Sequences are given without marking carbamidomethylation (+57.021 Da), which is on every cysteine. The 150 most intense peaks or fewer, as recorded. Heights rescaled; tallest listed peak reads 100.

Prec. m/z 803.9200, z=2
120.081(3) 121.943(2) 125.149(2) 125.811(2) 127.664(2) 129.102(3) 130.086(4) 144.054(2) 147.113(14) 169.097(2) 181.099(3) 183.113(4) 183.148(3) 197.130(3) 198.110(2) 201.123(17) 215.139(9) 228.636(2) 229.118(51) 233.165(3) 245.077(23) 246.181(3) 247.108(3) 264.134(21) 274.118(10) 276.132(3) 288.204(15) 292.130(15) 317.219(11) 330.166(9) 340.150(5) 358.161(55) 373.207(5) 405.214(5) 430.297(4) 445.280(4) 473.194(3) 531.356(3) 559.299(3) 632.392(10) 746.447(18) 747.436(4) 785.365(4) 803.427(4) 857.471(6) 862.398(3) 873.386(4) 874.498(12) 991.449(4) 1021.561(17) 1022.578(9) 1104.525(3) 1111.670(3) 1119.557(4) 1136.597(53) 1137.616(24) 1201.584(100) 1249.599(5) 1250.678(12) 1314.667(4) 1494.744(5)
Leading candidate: IDEIDFQNTTLAVK [very high]
Mass error: +0.3 ppm | Organism: Trichoplusia ni | Neutral mass: 1605.825 Da
What each peak is: 147.113 (y1), 246.181 (y2), 317.219 (y3), 430.297 (y4), 531.356 (y5), 632.392 (y6), 746.447 (y7), 874.498 (y8), 1021.561 (y9), 1136.597 (y10), 229.118 (b2), 358.161 (b3), 129.102 (y1-H2O), 130.086 (y1-NH3), 857.471 (y8-NH3), 1119.557 (y10-NH3), 340.150 (b3-H2O), 201.123 (a2), 330.166 (a3), 197.130 (int. TL-H2O), 215.139 (int. TL), 245.077 (int. DE), 120.081 (immonium F)

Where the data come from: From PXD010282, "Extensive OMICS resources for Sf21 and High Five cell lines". The study covers Spodoptera frugiperda and Trichoplusia ni. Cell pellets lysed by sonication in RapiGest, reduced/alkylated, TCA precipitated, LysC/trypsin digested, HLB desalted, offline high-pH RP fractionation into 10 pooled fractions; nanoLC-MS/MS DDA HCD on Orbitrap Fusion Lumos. Experimental condition: strain: High Five; material: cells; extract: tryptic peptides, high pH reversed-phase prefractionated; method: MaxQuant Andromeda peak list, HCD FTMS. Digestion enzyme: trypsin. Note that fragments of known charge are reported as if singly charged.